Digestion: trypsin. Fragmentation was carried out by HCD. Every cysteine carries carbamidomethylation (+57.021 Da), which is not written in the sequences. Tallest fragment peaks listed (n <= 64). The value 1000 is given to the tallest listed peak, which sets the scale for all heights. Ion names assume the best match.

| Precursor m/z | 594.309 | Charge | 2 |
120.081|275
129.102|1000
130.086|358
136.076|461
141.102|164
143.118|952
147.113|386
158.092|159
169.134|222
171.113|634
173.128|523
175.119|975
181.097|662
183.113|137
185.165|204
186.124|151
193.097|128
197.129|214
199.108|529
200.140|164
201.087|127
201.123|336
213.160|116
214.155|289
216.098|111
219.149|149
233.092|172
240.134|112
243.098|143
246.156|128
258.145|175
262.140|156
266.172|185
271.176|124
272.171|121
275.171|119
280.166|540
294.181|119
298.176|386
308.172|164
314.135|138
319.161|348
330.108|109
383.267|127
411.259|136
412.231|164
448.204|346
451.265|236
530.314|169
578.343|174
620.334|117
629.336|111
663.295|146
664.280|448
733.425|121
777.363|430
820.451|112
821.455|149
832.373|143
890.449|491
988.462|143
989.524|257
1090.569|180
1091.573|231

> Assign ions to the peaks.
y1 +K 147.113, y2 +D 262.140, y3 +G 319.161, y4 +E 448.204, y6 +SQ(+0.98) 664.280, y7 +I 777.363, y8 +I 890.449, y9 +V 989.524, y10 +T 1090.569, b2 +PT 199.108, b3 +V 298.176, b4 +I 411.259, y1-H2O 129.102, y1-NH3 130.086, b2-H2O 181.097, b3-H2O 280.166, a2 171.113, a4 383.267, y10 iso1 1091.573

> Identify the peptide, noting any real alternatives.
PTVIISQ(+0.98)EGDK
Confidence: 99%

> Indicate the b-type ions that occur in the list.
b2, b3 and b4.

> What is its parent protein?
Fatty acid-binding protein, brain (FABP7, O15540), residues 39 to 49.